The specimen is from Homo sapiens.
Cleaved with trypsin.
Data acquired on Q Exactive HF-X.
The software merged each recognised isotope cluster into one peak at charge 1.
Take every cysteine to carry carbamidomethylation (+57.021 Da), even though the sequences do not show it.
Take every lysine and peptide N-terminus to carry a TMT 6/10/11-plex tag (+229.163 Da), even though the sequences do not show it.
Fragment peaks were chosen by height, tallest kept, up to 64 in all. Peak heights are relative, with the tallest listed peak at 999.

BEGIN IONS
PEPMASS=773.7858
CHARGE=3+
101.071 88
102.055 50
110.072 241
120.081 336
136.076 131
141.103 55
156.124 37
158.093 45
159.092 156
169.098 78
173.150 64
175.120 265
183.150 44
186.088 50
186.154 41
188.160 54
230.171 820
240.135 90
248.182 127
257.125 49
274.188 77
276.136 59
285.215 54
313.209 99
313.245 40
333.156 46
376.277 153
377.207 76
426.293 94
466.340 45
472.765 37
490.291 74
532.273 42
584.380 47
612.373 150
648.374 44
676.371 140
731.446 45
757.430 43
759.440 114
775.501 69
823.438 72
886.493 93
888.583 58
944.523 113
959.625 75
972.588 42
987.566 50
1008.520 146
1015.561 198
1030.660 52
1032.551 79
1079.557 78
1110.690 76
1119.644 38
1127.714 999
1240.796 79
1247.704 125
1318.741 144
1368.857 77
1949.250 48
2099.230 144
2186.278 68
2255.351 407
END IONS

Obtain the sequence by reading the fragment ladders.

Converting the precursor at m/z 773.7858 (3+) to neutral mass gives 2318.336 Da.

y ions, from the C-terminus, starting at water plus a proton (19.018):
y1 175.120: +156.102 = R
y 775.501: +600.381 = an unresolved gap
y 888.583: +113.082 = L/I
y 959.625: +71.042 = A
y 1030.660: +71.035 = A
y 1127.714: +97.054 = P
y 1240.796: +113.082 = L/I
y 1368.857: +128.061 = possibly Q, or A + G (order not shown)
What is left from the last y ion to MH+: 950.49 = an unresolved gap

b series, reading in from the N-terminus, initial value a proton (1.007):
b1 377.207: +376.200 = M(+15.99) with the terminal +229.16
b2 490.291: +113.084 = L/I
b3 676.371: +186.080 = W
b4 823.438: +147.067 = F
b6 1008.520: +185.082 = possibly A + N, or G + Q (order not shown)
b7 1079.557: +71.037 = A

The complement of y 1368.857 lies 128.06 from b 823.438: Q
The complement of y 1368.857 lies 57.03 from b 1008.520: G

Sequence with mass gaps: M[Oxidation]LWFQGALPAAL{600.381}R. L = Leu or Ile.

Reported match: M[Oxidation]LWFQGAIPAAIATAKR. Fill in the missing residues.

- ATAK[TMT6plex]: calculated 600.380, observed 600.381
Whole peptide: calculated 2318.334 Da, measured 2318.336.

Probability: 0.99
Peaks accounted for: 175.120 y1 +R | 775.501 y5 | 888.583 y6 +I | 959.625 y7 +A | 1030.660 y8 +A | 1127.714 y9 +P | 1240.796 y10 +I | 1368.857 y12 +GA | 377.207 b1 +M[Oxidation] | 490.291 b2 +L | 676.371 b3 +W | 823.438 b4 +F | 1008.520 b6 +QG | 1079.557 b7 +A | 158.093 y1-NH3 | 1110.690 y9-NH3 | 426.293 b2-CH4SO | 612.373 b3-CH4SO | 759.440 b4-CH4SO | 944.523 b6-CH4SO | 1015.561 b7-CH4SO | 648.374 a3 | 240.135 int. PAA | 257.125 int. QGA | 333.156 int. FQG | 101.071 immonium Q | 120.081 immonium F | 159.092 immonium W | 230.171 tag ion